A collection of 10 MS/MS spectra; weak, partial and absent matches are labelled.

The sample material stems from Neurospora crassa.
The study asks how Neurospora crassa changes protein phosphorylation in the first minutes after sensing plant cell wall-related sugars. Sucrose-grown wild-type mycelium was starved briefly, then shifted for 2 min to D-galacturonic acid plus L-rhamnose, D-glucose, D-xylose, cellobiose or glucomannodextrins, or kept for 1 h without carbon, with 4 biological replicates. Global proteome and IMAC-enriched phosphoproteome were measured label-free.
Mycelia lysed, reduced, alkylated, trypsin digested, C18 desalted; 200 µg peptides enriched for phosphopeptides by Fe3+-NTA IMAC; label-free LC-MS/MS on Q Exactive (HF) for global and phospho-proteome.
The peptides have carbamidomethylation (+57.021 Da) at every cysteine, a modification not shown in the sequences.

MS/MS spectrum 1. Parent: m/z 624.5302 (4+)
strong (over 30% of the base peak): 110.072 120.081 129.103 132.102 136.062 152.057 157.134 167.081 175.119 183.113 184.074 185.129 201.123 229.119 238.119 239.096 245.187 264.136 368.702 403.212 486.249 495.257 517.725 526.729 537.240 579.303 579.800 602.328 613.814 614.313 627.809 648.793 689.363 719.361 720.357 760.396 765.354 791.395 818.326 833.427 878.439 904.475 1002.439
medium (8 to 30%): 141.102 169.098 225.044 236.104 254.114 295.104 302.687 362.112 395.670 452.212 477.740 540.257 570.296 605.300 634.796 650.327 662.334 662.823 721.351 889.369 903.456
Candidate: unidentified
Neutral mass: 2494.092 Da

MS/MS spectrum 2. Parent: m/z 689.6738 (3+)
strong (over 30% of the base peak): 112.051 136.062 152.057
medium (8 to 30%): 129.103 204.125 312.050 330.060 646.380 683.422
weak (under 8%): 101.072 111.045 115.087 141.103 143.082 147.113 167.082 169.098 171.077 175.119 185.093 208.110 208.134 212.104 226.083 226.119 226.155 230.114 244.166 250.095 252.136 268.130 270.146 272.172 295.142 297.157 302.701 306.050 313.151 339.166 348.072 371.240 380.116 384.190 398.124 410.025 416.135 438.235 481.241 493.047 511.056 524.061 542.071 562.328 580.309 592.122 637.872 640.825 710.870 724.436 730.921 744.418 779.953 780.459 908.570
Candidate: no confident match
Neutral mass: 2066.000 Da

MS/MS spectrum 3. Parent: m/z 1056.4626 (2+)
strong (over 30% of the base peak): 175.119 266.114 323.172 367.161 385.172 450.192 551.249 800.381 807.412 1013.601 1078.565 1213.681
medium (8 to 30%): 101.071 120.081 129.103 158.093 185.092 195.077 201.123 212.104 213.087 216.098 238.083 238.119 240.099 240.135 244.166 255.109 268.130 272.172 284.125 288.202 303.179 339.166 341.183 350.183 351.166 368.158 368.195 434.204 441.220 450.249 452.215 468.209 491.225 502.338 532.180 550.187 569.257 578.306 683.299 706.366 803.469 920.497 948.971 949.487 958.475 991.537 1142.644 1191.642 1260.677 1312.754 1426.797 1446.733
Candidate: no peptide assigned
Neutral mass: 2110.911 Da

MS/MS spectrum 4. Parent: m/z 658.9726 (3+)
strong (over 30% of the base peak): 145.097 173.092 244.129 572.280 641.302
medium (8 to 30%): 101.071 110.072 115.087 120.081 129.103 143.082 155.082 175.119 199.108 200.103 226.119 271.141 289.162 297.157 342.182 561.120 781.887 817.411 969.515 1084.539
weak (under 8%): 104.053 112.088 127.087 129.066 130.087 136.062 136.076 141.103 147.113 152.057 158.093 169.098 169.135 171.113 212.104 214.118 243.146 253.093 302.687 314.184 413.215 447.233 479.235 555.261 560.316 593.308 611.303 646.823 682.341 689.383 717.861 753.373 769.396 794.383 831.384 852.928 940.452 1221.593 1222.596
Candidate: TAAAGAAAAHDSLKS(ph)PGENR - firm
Bonds covered: 5 of 19
Neutral mass: 1973.896 Da
Residues the ladder does not order: T1-A2, A4-S15, P16-E18
Annotated peaks:
int(AG-CO) 101.071
imm(H) 110.072
imm(R-NH3) 112.088
int(AA-CO) 115.087
int(AG) 129.066
int(AA) 143.082
a2 145.097
b2-H2O 155.082
y1-NH3 158.093
b2 173.092
y1 175.119
int(AAG) 200.103
int(AAA) 214.118
b3-H2O 226.119
b3 244.129
int(HD) 253.093
int(AAAG) 271.141
y2 289.162
b4-H2O 297.157
y5 572.280
y11-H3PO4^2 611.303
y6-H3PO4 641.302
y12-H3PO4^2 646.823
y13-H3PO4^2 682.341
y14-H3PO4^2 717.861
y15-H3PO4^2 753.373
y7-H3PO4 769.396
y16-H3PO4^2 781.887
y17-H3PO4^2 817.411
y18-H3PO4^2 852.928
y9-H3PO4 969.515
y10-H3PO4 1084.539
y11-H3PO4 1221.593

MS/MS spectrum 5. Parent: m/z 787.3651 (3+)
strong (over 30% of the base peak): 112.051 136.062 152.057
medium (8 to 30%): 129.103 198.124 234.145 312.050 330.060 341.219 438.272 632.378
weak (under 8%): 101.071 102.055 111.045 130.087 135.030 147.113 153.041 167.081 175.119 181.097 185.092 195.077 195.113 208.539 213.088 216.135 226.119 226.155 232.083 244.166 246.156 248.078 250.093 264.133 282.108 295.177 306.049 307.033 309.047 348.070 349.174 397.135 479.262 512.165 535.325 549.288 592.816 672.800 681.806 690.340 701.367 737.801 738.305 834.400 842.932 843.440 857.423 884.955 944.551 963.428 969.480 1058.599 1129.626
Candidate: unidentified
Neutral mass: 2359.073 Da

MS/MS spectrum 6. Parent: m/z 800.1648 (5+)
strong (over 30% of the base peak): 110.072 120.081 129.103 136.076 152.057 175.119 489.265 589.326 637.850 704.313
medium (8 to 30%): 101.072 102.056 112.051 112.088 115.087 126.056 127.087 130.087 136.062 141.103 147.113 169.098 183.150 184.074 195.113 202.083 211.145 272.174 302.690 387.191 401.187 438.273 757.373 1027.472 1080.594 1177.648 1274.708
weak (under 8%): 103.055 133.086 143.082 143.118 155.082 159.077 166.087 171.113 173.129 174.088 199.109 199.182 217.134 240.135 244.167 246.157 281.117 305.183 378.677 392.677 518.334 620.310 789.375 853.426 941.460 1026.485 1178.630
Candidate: no reliable match
Neutral mass: 3995.788 Da

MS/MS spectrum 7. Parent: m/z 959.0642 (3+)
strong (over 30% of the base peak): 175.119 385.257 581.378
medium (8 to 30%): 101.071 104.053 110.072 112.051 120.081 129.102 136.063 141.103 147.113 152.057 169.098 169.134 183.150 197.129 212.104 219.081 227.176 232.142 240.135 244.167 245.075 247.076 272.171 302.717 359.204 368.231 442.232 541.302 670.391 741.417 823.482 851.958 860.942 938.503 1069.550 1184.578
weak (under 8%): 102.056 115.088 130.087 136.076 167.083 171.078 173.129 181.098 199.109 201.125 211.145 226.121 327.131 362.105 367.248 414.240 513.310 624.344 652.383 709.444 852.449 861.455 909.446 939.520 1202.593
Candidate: no confident match
Neutral mass: 2874.171 Da

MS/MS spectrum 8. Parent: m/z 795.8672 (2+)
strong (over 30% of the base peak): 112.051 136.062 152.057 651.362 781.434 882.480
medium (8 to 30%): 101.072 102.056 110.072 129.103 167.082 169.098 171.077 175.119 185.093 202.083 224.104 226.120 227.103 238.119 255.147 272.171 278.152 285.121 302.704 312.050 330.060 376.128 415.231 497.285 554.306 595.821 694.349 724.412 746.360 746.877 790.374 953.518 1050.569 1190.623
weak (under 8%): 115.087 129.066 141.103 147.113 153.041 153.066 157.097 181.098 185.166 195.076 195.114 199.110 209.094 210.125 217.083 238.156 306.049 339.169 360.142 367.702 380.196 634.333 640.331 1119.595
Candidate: NSTAS(ph)PATGGGLPQPR - firm
Bonds covered: 9 of 15
Neutral mass: 1589.720 Da
Residues the ladder does not order: N1-S2, T3-S5, G10-L12, P13-Q14
Annotated peaks:
imm(Q) 101.072
y1 175.119
b2 202.083
y2-NH3 255.147
y2 272.171
b3-H2O 285.121
y4 497.285
y13-H3PO4^2 595.821
y7 724.412
parent-H3PO4^2 746.877
y8 781.434
y9 882.480
y10 953.518
y11 1050.569
y12-H3PO4 1119.595
y13-H3PO4 1190.623

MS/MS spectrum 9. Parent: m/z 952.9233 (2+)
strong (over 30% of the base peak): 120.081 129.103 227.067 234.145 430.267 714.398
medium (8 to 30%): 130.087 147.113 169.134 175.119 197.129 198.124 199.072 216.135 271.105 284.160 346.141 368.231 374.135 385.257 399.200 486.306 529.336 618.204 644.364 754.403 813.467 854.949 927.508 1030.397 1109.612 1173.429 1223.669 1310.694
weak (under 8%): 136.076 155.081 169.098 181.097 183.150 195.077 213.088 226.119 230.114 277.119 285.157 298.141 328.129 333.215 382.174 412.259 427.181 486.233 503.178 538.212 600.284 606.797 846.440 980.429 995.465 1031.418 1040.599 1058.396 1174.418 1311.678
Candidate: S(ph)NSKSNS(ph)INVPMTPIR - tentative; else SNS(ph)KSNS(ph)INVPMTPIR - speculative
Neutral mass: 1903.832 Da
Annotated peaks, taking the likeliest candidate:
y1 175.119
b3-H3PO4 271.105
y3-NH3 368.231
y3 385.257
b4-H3PO4 399.200
b5-H3PO4 486.233
y4 486.306
y6 714.398
y7 813.467
y8 927.508
y9 1040.599
y10-H3PO4 1109.612
b10-H2O 1173.429
b10-NH3 1174.418
y11-H3PO4 1223.669
y12-H3PO4 1310.694
y12-H3PO4 M+1 1311.678

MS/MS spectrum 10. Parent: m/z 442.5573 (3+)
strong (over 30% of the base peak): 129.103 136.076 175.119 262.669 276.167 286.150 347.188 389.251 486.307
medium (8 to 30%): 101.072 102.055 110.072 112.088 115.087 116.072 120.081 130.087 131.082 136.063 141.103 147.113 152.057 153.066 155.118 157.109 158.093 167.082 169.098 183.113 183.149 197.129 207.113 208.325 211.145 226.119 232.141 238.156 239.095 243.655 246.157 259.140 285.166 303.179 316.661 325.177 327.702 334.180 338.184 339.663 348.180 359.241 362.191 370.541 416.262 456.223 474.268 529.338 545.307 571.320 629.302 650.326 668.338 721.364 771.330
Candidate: RSTSS(ph)QLPITR - tentative; else RS(ph)TSSQLPITR - speculative; else RSTS(ph)SQLPITR - speculative; else RST(ph)SSQLPITR - speculative
Neutral mass: 1324.650 Da
Annotated peaks, taking the likeliest candidate:
imm(Q) 101.072
imm(R-NH3) 112.088
y1-H2O 157.109
y1-NH3 158.093
y1 175.119
y4^2 243.655
y2-NH3 259.140
y2 276.167
y3 389.251
y4 486.307
b6-H3PO4 629.302